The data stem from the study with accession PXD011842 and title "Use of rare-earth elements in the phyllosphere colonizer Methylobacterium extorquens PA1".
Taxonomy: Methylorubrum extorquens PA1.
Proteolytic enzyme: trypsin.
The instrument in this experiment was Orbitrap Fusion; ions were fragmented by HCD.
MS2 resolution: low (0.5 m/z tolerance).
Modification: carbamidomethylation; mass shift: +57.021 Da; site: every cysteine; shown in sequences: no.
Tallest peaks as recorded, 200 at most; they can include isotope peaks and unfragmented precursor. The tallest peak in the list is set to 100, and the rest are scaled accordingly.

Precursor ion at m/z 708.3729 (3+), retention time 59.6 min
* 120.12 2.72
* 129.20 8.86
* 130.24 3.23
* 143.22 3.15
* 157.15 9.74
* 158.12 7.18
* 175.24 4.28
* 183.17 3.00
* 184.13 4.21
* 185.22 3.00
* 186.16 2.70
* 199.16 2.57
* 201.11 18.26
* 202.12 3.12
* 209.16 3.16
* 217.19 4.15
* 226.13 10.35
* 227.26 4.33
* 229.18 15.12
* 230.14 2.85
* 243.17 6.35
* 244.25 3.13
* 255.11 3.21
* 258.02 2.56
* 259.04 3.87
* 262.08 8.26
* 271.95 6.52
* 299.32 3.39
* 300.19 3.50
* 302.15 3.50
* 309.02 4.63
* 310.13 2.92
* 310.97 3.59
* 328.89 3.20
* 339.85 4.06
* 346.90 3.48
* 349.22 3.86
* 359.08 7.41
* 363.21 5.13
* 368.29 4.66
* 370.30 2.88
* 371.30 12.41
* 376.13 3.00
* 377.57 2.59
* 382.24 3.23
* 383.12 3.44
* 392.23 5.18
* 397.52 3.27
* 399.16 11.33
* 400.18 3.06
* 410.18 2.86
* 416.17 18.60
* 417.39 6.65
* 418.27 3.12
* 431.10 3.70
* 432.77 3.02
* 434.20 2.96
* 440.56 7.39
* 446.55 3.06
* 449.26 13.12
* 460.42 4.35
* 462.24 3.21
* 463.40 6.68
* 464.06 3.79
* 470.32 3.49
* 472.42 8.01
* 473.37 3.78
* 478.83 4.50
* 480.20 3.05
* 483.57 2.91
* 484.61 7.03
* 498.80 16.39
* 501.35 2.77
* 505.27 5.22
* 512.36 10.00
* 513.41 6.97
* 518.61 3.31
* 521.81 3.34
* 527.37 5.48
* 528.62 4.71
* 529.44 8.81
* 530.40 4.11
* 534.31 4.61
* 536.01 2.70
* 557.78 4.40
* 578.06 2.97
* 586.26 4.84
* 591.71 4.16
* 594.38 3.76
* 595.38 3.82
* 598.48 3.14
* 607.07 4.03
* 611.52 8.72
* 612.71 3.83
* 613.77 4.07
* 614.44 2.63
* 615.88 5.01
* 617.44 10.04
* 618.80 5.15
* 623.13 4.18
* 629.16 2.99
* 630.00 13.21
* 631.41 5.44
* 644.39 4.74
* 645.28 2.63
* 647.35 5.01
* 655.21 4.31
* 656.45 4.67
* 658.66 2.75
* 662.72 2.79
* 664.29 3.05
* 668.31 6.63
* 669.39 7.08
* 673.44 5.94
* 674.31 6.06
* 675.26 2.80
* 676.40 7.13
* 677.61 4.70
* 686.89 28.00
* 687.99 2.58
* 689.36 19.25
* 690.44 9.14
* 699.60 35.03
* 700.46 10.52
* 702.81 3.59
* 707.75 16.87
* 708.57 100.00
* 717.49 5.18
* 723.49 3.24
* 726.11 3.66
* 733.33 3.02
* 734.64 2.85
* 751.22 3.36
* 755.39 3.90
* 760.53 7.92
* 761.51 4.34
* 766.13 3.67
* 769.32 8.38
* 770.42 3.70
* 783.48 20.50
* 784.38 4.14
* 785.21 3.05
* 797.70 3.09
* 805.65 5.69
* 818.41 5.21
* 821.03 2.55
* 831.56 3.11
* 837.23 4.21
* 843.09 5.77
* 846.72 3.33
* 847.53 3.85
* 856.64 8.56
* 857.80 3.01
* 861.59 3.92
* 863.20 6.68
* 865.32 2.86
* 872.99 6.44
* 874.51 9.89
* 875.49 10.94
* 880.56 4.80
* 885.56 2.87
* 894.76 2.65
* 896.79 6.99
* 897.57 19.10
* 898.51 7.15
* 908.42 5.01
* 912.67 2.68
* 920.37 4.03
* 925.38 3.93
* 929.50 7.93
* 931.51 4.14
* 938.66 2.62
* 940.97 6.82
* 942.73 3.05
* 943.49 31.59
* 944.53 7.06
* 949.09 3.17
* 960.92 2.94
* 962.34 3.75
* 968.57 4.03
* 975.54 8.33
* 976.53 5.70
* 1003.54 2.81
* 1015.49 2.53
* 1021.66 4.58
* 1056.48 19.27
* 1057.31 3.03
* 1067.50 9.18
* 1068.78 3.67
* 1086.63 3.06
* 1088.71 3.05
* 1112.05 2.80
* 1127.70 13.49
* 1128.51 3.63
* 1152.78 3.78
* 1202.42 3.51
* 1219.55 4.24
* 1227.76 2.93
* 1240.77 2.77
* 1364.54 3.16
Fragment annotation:
- 175.24: y1
- 399.16: y3
- 512.36: y4
- 611.52: y5
- 783.48: y7
- 943.49: y8
- 1056.48: y9
- 1127.70: y10
- 734.64: y13 2+
- 912.67: y17 2+
- 243.17: b2
- 300.19: b3
- 470.32: b5
- 656.45: b7
- 897.57: b9
- 449.26: b9 2+
- 498.80: b10 2+
- 534.31: b11 2+
- 699.60: b14 2+
- 863.20: b17 2+
- 931.51: b18 2+
- 157.15: y1-H2O
- 382.24: y3-NH3
- 226.13: b2-NH3
- 880.56: b9-NH3
- 400.18: y3 isotope
- 612.71: y5 isotope
- 784.38: y7 isotope
- 898.51: b9 isotope
- 944.53: y8 isotope
- 1057.31: y9 isotope
- 1128.51: y10 isotope
Possible identities:
1. NKGGIEGLQVAICGDVLHSR (0.99)
Chemical formula: C89H151N29O29S
Calculated monoisotopic mass: 2122.0953 Da
Matched intensity: 24%
Cleavages seen: 15 of 19
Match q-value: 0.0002